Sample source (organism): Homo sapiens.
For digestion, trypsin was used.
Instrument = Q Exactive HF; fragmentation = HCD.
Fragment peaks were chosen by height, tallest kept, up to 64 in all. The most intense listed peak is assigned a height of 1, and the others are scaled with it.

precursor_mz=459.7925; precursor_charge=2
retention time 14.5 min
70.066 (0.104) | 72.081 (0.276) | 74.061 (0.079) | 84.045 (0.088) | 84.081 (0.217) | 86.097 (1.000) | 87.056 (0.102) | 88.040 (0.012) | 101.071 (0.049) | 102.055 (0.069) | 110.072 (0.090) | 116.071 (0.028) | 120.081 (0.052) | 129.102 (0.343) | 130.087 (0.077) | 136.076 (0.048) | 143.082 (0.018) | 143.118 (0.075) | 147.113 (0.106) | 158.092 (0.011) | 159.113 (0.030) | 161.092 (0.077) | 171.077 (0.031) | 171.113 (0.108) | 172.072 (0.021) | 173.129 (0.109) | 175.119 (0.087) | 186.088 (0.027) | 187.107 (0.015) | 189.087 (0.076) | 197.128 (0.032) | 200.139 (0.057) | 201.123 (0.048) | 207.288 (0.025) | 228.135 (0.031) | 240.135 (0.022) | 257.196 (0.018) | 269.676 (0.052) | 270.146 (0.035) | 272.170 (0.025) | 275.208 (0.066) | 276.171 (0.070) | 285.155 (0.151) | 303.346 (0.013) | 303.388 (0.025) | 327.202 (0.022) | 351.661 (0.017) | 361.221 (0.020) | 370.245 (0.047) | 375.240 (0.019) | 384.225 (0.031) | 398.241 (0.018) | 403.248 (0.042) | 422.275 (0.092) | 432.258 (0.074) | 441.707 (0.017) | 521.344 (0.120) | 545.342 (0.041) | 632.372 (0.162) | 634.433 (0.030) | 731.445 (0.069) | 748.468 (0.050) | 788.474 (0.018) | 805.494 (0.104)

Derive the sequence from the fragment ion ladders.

The 2+ precursor at m/z 459.7925 corresponds to a neutral mass of 917.570 Da.

With water plus a proton (19.018) as the starting point, the y ladder from the C-terminus reads:
y1 147.113: +128.095 = K
y2 275.208: +128.095 = K
y3 422.275: +147.067 = F
y4 521.344: +99.069 = V
y5 634.433: +113.089 = L/I
y6 748.468: +114.035 = N
y7 805.494: +57.026 = G
What remains between the final y ion and the whole peptide (MH+)? 113.08 = L/I

From a start of one proton (1.007), the b ions read from the N-terminal end:
b2 171.113: +170.106 = a gap that could be A + V, or G + L/I
b3 285.155: +114.042 = N
b4 398.241: +113.086 = L/I

Assigned peptide LGNIVFKK, theoretical mass 917.570 Da. The steps do not tell L from I, so the letters chosen there are not shown by the ladders.

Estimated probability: 99%
Labelled peaks: 72.081: imm. V, 84.081: imm. K-NH3, 86.097: imm. L/I, 87.056: imm. N, 120.081: imm. F, 129.102: y1-H2O, 130.087: y1-NH3, 143.118: a2, 147.113: y1, 171.113: b2, 172.072: GN internal, 200.139: NI-CO internal, 228.135: NI internal, 257.196: y2-H2O, 275.208: y2, 276.171: FK internal, 285.155: b3, 327.202: NIV internal, 370.245: a4, 375.240: VFK internal, 384.225: GNIV internal, 398.241: b4, 403.248: y7(2+), 422.275: y3, 521.344: y4, 634.433: y5, 731.445: y6-NH3, 748.468: y6, 788.474: y7-NH3, 805.494: y7